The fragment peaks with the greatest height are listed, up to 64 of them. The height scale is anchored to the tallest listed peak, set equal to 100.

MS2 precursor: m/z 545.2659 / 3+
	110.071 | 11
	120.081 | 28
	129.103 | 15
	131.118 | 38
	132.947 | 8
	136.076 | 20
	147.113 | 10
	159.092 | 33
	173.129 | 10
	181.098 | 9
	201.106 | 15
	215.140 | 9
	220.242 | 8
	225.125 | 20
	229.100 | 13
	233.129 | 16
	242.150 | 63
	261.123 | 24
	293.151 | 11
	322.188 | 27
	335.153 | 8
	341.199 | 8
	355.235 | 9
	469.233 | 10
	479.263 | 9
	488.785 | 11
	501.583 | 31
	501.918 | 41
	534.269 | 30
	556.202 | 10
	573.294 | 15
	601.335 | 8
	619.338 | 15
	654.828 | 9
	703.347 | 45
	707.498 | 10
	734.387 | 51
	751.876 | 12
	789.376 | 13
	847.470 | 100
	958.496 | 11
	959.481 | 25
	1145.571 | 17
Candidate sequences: {"MPPYWGLGFHLC[Carbamidomethyl]R": "confident"}
Modified residues: carbamidomethylation on C12 | Share of listed intensity explained: 40% | Cleavages seen: 8 of 12 | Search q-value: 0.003 | Protein match: Lysosomal alpha-glucosidase (Gaa, P70699) | Taxon: Mus musculus | Neutral mass: 1632.776 Da | Stretches of unproven order: G6-L7, G8-F9, H10-L11, C12-R13
Peak labels:
mz,ion
110.071,Imm-H
120.081,Imm-F
136.076,Imm-Y
159.092,Imm-W
201.106,a2
229.100,b2
293.151,y4(2+)
335.153,y2
469.233,y11(3+)
501.583,y12(3+)
501.918,y12(3+) isotope
573.294,y9(2+)
654.828,y10(2+)
703.347,y11(2+)
751.876,y12(2+)
789.376,y6
959.481,y8
1145.571,y9

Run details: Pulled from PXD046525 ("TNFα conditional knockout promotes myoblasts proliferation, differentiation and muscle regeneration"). The sample was obtained from Mus musculus. The sample: material: primary myoblasts; genotype: floxed control (Tnf flox); time: 2 days differentiation; extract: cytoplasmic protein fraction. Proteins were subjected to digestion with trypsin. Fragmentation: HCD; instrument: Orbitrap Exploris 480.